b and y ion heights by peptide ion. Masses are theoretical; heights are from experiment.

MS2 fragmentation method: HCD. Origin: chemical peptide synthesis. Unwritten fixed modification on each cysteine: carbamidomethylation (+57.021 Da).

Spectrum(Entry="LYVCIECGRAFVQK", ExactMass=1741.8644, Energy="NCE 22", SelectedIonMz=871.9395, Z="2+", mz=[147.113, 275.171, 277.155, 374.240, 376.223, 649.338, 684.332, 733.866, 798.887, 805.468, 815.397, 938.411, 965.499, 1094.541, 1207.625, 1367.656, 1468.708, 1596.766], RelativeIntensity=[24, 61, 29, 20, 17, 16, 59, 100, 36, 16, 26, 17, 34, 43, 17, 20, 79, 25], annotation=["y1", "y2", "b2", "y3", "b3", "b5", "y11^2+", "y12^2+", "b13^2+", "y7", "y13^2+", "b7", "y8", "y9", "y10", "y11", "b12", "b13"])

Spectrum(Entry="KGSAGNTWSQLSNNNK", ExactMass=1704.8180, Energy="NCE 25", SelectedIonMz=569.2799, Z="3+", mz=[147.113, 261.156, 308.656, 344.193, 345.182, 375.199, 401.696, 409.212, 445.212, 452.728, 489.242, 509.241, 515.257, 545.767, 565.783, 576.274, 609.299, 616.305, 689.358, 723.342, 802.384, 817.416, 889.416, 904.448, 1017.475, 1090.528], RelativeIntensity=[2, 4, 4, 3, 8, 5, 26, 6, 12, 9, 13, 7, 10, 3, 10, 100, 2, 65, 66, 2, 36, 26, 14, 57, 30, 1], annotation=["y1", "y2", "b7^2+", "b4", "y6^2+", "y3", "b8^2+", "y7^2+", "b9^2+", "y8^2+", "y4", "b10^2+", "b6", "y9^2+", "b11^2+", "y5", "b12^2+", "b7", "y6", "b14^2+", "b8", "y7", "b9", "y8", "b10", "y9"])

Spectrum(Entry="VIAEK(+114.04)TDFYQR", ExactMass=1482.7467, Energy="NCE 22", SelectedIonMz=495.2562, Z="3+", mz=[175.119, 213.160, 284.197, 303.178, 307.158, 436.230, 466.241, 536.265, 600.786, 613.309, 636.304, 692.846, 728.336, 829.384, 1071.522], RelativeIntensity=[2, 16, 1, 3, 2, 1, 8, 11, 6, 7, 100, 16, 7, 8, 2], annotation=["y1", "b2", "b3", "y2", "y4^2+", "b7^2+", "y3", "y7^2+", "y8^2+", "y4", "y9^2+", "y10^2+", "y5", "y6", "y7"])

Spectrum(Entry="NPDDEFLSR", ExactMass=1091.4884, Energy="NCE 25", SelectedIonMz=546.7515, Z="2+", mz=[175.119, 212.103, 262.151, 327.130, 375.235, 442.157, 489.730, 522.303, 571.199, 651.346, 766.373, 881.400, 978.453], RelativeIntensity=[5, 11, 26, 2, 16, 3, 100, 22, 2, 8, 19, 23, 3], annotation=["y1", "b2", "y2", "b3", "y3", "b4", "y8^2+", "y4", "b5", "y5", "y6", "y7", "y8"])

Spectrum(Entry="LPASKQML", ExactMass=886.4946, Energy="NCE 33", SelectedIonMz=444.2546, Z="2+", mz=[132.102, 211.144, 263.142, 282.181, 378.707, 387.713, 391.201, 497.308, 519.296, 606.328, 677.365, 756.407, 774.418], RelativeIntensity=[18, 11, 10, 2, 7, 100, 8, 3, 7, 29, 43, 3, 28], annotation=["y1", "b2", "y2", "b3", "b7^2+", "y7^2+", "y3", "b5", "y4", "y5", "y6", "b7", "y7"])

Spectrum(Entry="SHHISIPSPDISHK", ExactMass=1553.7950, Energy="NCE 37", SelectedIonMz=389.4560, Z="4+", mz=[147.113, 162.101, 225.098, 238.124, 258.142, 281.640, 284.172, 338.182, 348.687, 362.157, 371.204, 475.241, 484.288, 562.273, 599.315, 675.357, 696.367, 783.400], RelativeIntensity=[27, 2, 100, 4, 3, 21, 38, 28, 14, 78, 43, 26, 25, 36, 27, 9, 29, 15], annotation=["y1", "y4^3+", "b2", "b4^2+", "b7^3+", "b5^2+", "y2", "b6^2+", "y6^2+", "b3", "y3", "b4", "y4", "b5", "y5", "b6", "y6", "y7"])

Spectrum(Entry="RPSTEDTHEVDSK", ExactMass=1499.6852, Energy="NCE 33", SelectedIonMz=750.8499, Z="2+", mz=[147.113, 234.145, 254.161, 349.172, 448.240, 462.712, 527.233, 576.768, 577.283, 634.281, 677.797, 686.310, 787.358, 815.389, 924.417, 1053.460, 1152.528, 1267.555], RelativeIntensity=[19, 100, 25, 56, 38, 31, 94, 44, 44, 88, 19, 75, 19, 25, 31, 25, 25, 38], annotation=["y1", "y2", "b2", "y3", "y4", "b8^2+", "b9^2+", "b10^2+", "y5", "b11^2+", "b12^2+", "b6", "b7", "y7", "b8", "b9", "b10", "b11"])

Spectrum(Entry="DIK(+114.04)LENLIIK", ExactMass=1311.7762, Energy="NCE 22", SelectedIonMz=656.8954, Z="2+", mz=[147.113, 229.118, 260.197, 373.281, 471.256, 486.365, 542.840, 584.340, 599.382, 713.383, 729.451, 827.426, 842.535, 940.510, 1053.594, 1084.672, 1166.678], RelativeIntensity=[12, 6, 10, 6, 36, 2, 100, 12, 14, 4, 23, 1, 47, 3, 8, 11, 9], annotation=["y1", "b2", "y2", "y3", "b3", "y4", "y8^2+", "b4", "y9^2+", "b5", "y6", "b6", "y7", "b7", "b8", "y8", "b9"])

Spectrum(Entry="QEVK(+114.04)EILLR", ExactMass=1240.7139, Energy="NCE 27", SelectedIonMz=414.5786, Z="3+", mz=[175.119, 201.147, 257.689, 258.108, 288.203, 300.161, 357.177, 401.287, 443.279, 492.814, 514.371, 643.414, 728.357], RelativeIntensity=[13, 5, 3, 6, 35, 2, 5, 100, 6, 5, 39, 25, 2], annotation=["y1", "y3^2+", "y4^2+", "b2", "y2", "b4^2+", "b3", "y3", "y6^2+", "y7^2+", "y4", "y5", "b5"])

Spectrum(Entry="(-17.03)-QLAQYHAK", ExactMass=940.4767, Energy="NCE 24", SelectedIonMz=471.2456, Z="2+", mz=[147.113, 218.150, 225.123, 296.160, 323.669, 355.209, 359.188, 415.730, 424.219, 518.272, 587.282, 646.331, 717.368, 724.341, 795.378], RelativeIntensity=[20, 38, 11, 23, 22, 37, 72, 4, 28, 100, 6, 29, 20, 19, 12], annotation=["y1", "y2", "b2", "b3", "y5^2+", "y3", "y6^2+", "y7^2+", "b4", "y4", "b5", "y5", "y6", "b6", "b7"])